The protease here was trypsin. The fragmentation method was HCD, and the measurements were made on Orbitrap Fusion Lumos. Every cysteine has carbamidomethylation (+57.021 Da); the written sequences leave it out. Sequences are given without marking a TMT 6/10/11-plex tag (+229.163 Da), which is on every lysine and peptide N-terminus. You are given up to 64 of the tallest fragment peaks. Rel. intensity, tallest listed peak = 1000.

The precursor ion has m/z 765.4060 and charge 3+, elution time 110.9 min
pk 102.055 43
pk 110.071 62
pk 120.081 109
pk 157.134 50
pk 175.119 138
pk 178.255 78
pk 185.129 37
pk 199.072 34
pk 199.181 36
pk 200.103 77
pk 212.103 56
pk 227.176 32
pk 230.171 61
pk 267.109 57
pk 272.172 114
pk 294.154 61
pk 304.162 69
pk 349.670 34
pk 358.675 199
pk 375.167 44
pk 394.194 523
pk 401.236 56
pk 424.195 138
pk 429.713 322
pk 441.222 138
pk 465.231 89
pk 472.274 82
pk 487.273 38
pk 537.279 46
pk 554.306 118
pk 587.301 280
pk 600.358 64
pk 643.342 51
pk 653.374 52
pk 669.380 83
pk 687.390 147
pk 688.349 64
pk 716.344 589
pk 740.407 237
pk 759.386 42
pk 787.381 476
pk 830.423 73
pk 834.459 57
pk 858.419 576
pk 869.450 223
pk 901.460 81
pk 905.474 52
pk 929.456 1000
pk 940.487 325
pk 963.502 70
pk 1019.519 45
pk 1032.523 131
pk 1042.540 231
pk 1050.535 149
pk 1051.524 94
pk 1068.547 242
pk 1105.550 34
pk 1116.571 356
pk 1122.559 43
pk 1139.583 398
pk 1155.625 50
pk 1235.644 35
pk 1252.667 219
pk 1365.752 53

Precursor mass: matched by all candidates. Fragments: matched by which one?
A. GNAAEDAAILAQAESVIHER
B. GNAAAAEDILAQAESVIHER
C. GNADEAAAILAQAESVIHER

Option C, GNADEAAAILAQAESVIHER. Matched b and y ions: 19 for A, 17 for B and 21 for C.

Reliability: confident
Peak labels: 175.119 [y1]; 304.162 [y2]; 441.222 [y3]; 554.306 [y4]; 653.374 [y5]; 740.407 [y6]; 869.450 [y7]; 940.487 [y8]; 1068.547 [y9]; 1139.583 [y10]; 1252.667 [y11]; 1365.752 [y12]; 401.236 [b2]; 472.274 [b3]; 587.301 [b4]; 716.344 [b5]; 787.381 [b6]; 858.419 [b7]; 929.456 [b8]; 1042.540 [b9]; 1155.625 [b10]; 424.195 [y3-NH3]; 537.279 [y4-NH3]; 1050.535 [y9-H2O]; 1051.524 [y9-NH3]; 1122.559 [y10-NH3]; 1235.644 [y11-NH3]; 688.349 [a5]; 759.386 [a6]; 830.423 [a7]; 901.460 [a8]; 157.134 [int. AI-CO]; 185.129 [int. AI]; 199.181 [int. IL-CO]; 200.103 [int. AQ]; 227.176 [int. IL]; 267.109 [int. HE]; 102.055 [imm E]; 110.071 [imm H]; 230.171 [whole tag]